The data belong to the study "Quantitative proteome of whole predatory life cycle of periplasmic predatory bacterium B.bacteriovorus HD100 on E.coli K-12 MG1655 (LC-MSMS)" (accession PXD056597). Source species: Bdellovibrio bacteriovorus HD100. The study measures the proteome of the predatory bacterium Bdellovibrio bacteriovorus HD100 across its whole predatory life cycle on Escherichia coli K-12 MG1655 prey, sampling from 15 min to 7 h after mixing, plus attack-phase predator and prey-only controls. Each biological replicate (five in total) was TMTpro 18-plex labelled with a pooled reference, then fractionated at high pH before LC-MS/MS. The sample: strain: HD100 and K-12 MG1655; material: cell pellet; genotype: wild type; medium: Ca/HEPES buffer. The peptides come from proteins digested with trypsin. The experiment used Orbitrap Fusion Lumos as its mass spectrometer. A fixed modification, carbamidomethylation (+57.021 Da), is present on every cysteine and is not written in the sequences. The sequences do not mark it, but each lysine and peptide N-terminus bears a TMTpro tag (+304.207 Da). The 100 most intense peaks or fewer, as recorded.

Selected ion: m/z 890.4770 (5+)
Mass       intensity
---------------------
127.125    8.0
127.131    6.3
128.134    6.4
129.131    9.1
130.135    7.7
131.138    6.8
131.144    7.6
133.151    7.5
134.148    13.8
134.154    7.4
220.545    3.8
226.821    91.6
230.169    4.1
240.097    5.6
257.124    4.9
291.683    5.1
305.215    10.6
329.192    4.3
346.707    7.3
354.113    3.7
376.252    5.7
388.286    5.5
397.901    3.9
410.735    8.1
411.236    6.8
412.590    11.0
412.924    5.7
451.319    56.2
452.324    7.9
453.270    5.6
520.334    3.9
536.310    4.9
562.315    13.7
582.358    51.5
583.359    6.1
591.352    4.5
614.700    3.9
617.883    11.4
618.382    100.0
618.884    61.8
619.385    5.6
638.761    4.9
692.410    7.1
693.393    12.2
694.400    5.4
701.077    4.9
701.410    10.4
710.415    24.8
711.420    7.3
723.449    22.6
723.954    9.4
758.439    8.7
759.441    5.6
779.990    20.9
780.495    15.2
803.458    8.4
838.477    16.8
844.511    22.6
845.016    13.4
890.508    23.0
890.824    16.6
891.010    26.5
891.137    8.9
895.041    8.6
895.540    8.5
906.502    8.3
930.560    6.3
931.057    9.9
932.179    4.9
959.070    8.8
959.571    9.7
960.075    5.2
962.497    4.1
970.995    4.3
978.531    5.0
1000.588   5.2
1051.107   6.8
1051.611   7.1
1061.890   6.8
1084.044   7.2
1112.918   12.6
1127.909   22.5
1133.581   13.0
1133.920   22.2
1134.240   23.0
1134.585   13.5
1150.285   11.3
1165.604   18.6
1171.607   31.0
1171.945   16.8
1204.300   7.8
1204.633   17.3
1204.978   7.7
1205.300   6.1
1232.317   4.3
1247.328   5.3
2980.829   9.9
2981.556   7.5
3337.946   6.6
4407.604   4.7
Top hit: AADIQKPLIETAGTTVGSM[Oxidation]TDDRWDTLVQQMK
Match probability: 0.90
Backbone bonds with an ion: 15 of 31
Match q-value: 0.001
Protein's organism: Bdellovibrio bacteriovorus
Observed mass: 4447.349 Da
Order taken from the database: A2-D3, I4-Q5, P7-L8, T14-T26, L27-V28
Assignments: reporter ion (127.125) | reporter ion (127.131) | reporter ion (128.134) | reporter ion (129.131) | reporter ion (130.135) | reporter ion (131.138) | reporter ion (131.144) | reporter ion (133.151) | reporter ion (134.148) | reporter ion (134.154) | internal QQ (257.124) | y2++ (291.683) | whole tag (305.215) | b1+ (376.252) | y1+ (451.319) | y1+ isotope (452.324) | internal PLIE (453.270) | b3+ (562.315) | y2+ (582.358) | y2+ isotope (583.359) | b6++ (618.382) | b6++ isotope (618.884) | b6++ 2nd isotope (619.385) | y3-H2O+ (692.410) | y3-NH3+ (693.393) | y3-NH3+ isotope (694.400) | y3+ (710.415) | y3+ isotope (711.420) | b8++ (723.449) | b8++ isotope (723.954) | b9++ (779.990) | b9++ isotope (780.495) | b5+ (803.458) | y4+ (838.477) | b10++ (844.511) | b10++ isotope (845.016) | b11++ (895.041) | b11++ isotope (895.540) | b12++ (930.560) | b12++ isotope (931.057) | b13++ (959.070) | b13++ isotope (959.571) | b13++ 2nd isotope (960.075) | b14-H2O++ (1000.588) | b15-H2O++ (1051.107) | b15-H2O++ isotope (1051.611) | b26+++ (1133.581) | b26+++ isotope (1133.920) | b28+++ (1204.300) | b28+++ isotope (1204.633)